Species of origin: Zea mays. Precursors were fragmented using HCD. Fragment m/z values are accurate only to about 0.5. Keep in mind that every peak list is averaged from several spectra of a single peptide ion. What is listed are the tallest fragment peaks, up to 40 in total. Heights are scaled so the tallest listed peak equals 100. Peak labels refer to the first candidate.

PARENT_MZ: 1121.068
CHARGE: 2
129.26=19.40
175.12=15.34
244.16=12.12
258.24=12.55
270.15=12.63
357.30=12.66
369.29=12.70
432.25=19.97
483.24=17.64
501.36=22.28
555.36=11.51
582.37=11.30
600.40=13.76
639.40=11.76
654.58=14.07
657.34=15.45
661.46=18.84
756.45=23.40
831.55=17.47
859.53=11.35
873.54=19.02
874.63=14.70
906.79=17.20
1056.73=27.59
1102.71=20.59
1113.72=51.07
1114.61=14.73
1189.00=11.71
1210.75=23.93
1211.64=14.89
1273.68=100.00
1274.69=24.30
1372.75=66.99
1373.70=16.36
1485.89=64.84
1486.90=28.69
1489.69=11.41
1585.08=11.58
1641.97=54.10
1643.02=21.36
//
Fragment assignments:
mz,ion
175.12,y1 +R
432.25,y4 +SVA
661.46,y6 +QT
831.55,y8 +GL
1056.73,y10 +PQ
1113.72,y11 +G
1273.68,y12 +C[Carbamidomethyl]
1372.75,y13 +V
1485.89,y14 +L
1585.08,y15 +V
1641.97,y16 +G
129.26,b2 +AG
244.16,b3 +D
501.36,b6 +AAD
600.40,b7 +V
657.34,b8 +G
756.45,b9 +V
483.24,b6-H2O
582.37,b7-H2O
639.40,b8-H2O
1114.61,y11 isotope
1274.69,y12 isotope
1373.70,y13 isotope
1486.90,y14 isotope
1643.02,y16 isotope
ID: AGDAADVGVLVC[Carbamidomethyl]GPQGLQTSVAR
Reliability: secure
Modifications: carbamidomethylation on C12
Order not shown by the fragments: A1-G2, A4-D6, P14-Q15, G16-L17, Q18-T19, S20-A22